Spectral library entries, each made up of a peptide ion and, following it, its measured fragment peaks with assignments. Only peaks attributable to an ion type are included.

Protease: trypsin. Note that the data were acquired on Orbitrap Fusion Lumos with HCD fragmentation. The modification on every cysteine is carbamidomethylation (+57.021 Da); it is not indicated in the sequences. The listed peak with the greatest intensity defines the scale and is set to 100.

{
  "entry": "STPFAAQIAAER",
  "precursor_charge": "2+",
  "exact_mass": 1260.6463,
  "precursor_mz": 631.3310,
  "masses": [120.080, 175.118, 189.086, 217.133, 245.127, 316.165, 387.202, 446.235, 515.258, 537.289, 559.317, 622.322, 687.375, 758.412, 829.449, 976.517, 1073.571],
  "heights": [10, 12, 11, 35, 33, 25, 8, 17, 9, 100, 22, 5, 24, 53, 69, 29, 15],
  "ion": ["Imm-F", "y1", "b2", "PF-CO internal", "PF internal", "PFA internal", "PFAA internal", "y4", "PFAAQ internal", "y10(2+)", "y5", "precursor-H2O(2+)", "y6", "y7", "y8", "y9", "y10"]
}
ID confidence: 99%

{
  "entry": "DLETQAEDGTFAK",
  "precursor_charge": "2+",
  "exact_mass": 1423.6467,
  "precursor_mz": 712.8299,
  "masses": [129.102, 201.122, 229.117, 358.159, 365.218, 441.196, 459.207, 523.286, 638.311, 767.357, 838.390, 966.452, 1067.497, 1196.536, 1197.545],
  "heights": [17, 100, 50, 15, 12, 10, 9, 21, 17, 29, 61, 12, 32, 8, 12],
  "ion": ["y1-H2O", "a2", "b2", "b3", "y3", "b4-H2O", "b4", "y5", "y6", "y7", "y8", "y9", "y10", "y11", "y11+i"]
}
ID confidence: 99%